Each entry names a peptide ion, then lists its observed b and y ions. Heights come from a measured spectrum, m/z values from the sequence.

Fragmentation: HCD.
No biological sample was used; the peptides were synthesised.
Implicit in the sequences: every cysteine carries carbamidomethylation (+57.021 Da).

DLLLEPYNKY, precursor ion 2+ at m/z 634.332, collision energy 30
> 182.0812 / 14 "y1"
> 229.1183 / 100 "b2"
> 310.1761 / 15 "y2"
> 342.2024 / 73 "b3"
> 342.6712 / 5 "y5++"
> 407.1925 / 2 "y6++"
> 424.2191 / 17 "y3"
> 455.2864 / 12 "b4"
> 520.2766 / 1 "y8++"
> 584.3290 / 4 "b5"
> 587.2824 / 5 "y4"
> 684.3351 / 93 "y5"
> 813.3777 / 23 "y6"
> 926.4618 / 30 "y7"
> 1039.5459 / 15 "y8"

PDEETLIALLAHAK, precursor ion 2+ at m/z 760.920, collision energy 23
> 147.1128 / 38 "y1"
> 213.0870 / 19 "b2"
> 218.1499 / 30 "y2"
> 342.1296 / 35 "b3"
> 355.2088 / 28 "y3"
> 426.2459 / 42 "y4"
> 471.1722 / 54 "b4"
> 539.3300 / 54 "y5"
> 572.2198 / 31 "b5"
> 652.4141 / 44 "y6"
> 654.8797 / 35 "y12++"
> 685.3039 / 72 "b6"
> 687.8668 / 39 "b13++"
> 712.3932 / 17 "y13++"
> 723.4512 / 100 "y7"
> 798.3880 / 61 "b7"
> 836.5353 / 91 "y8"
> 869.4251 / 40 "b8"
> 949.6193 / 32 "y9"
> 982.5092 / 27 "b9"
> 1050.6670 / 38 "y10"
> 1095.5933 / 21 "b10"
> 1166.6304 / 21 "b11"
> 1179.7096 / 18 "y11"

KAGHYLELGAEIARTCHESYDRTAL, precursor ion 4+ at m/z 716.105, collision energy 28
> 132.1019 / 7 "y1"
> 200.1394 / 3 "b2"
> 279.1452 / 5 "b5++"
> 335.6872 / 12 "b6++"
> 394.2197 / 16 "b4"
> 400.2085 / 43 "b7++"
> 456.7505 / 33 "b8++"
> 460.2878 / 12 "y4"
> 477.7300 / 2 "y8++"
> 485.2613 / 28 "b9++"
> 520.7798 / 29 "b10++"
> 546.2595 / 10 "y9++"
> 557.2831 / 16 "b5"
> 564.9423 / 7 "y14+++"
> 575.3148 / 5 "y5"
> 585.3011 / 26 "b11++"
> 607.9565 / 12 "y15+++"
> 626.2748 / 3 "y10++"
> 631.6355 / 12 "y16+++"
> 636.6564 / 17 "b17+++"
> 641.8431 / 5 "b12++"
> 650.6426 / 24 "y17+++"
> 679.6705 / 47 "b18+++"
> 688.3373 / 31 "y18+++"
> 708.6812 / 17 "b19+++"
> 731.3516 / 9 "y19+++"
> 738.3781 / 21 "y6"
> 754.8492 / 7 "y12++"
> 769.0462 / 7 "y20+++"
> 790.3677 / 48 "y13++"
> 799.4097 / 34 "b7"
> 801.3780 / 2 "b21+++"
> 823.4007 / 10 "y21+++"
> 825.4101 / 55 "y7"
> 846.9097 / 47 "y14++"
> 869.0870 / 7 "y22+++"
> 885.9514 / 26 "b16++"
> 888.0941 / 9 "y23+++"
> 910.7733 / 5 "b24+++"
> 911.4310 / 50 "y15++"
> 946.9496 / 29 "y16++"
> 954.4527 / 31 "y8"
> 969.5153 / 10 "b9"
> 975.4603 / 100 "y17++"
> 1032.0023 / 26 "y18++"
> 1040.5524 / 5 "b10"
> 1096.5237 / 17 "y19++"
> 1153.0657 / 3 "y20++"
> 1169.5950 / 9 "b11"
> 1234.5974 / 2 "y21++"

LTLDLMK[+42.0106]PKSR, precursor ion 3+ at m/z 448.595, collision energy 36
> 175.1190 / 7 "y1"
> 215.1390 / 20 "b2"
> 244.1530 / 2 "y4++"
> 262.1510 / 6 "y2"
> 329.2057 / 12 "y5++"
> 390.2459 / 3 "y3"
> 394.7260 / 13 "y6++"
> 443.2500 / 3 "b4"
> 451.2680 / 13 "y7++"
> 487.2987 / 100 "y4"
> 508.7815 / 12 "y8++"
> 565.3235 / 4 "y9++"
> 657.4042 / 46 "y5"
> 788.4447 / 49 "y6"
> 901.5288 / 20 "y7"
> 1016.5557 / 32 "y8"

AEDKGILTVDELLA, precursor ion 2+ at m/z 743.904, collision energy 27
> 201.0870 / 7 "b2"
> 203.1390 / 54 "y2"
> 316.1139 / 2 "b3"
> 316.2231 / 5 "y3"
> 414.7267 / 2 "b8++"
> 444.2089 / 3 "b4"
> 464.2609 / 4 "b9++"
> 501.2303 / 3 "b5"
> 521.7744 / 37 "b10++"
> 560.2926 / 2 "y5"
> 586.2957 / 88 "b11++"
> 614.3144 / 28 "b6"
> 642.8377 / 28 "b12++"
> 659.3610 / 2 "y6"
> 699.3798 / 10 "b13++"
> 727.3985 / 38 "b7"
> 760.4087 / 3 "y7"
> 828.4462 / 18 "b8"
> 873.4928 / 3 "y8"
> 927.5146 / 23 "b9"
> 1042.5415 / 21 "b10"
> 1171.5841 / 100 "b11"
> 1284.6682 / 78 "b12"
> 1286.7202 / 2 "y12"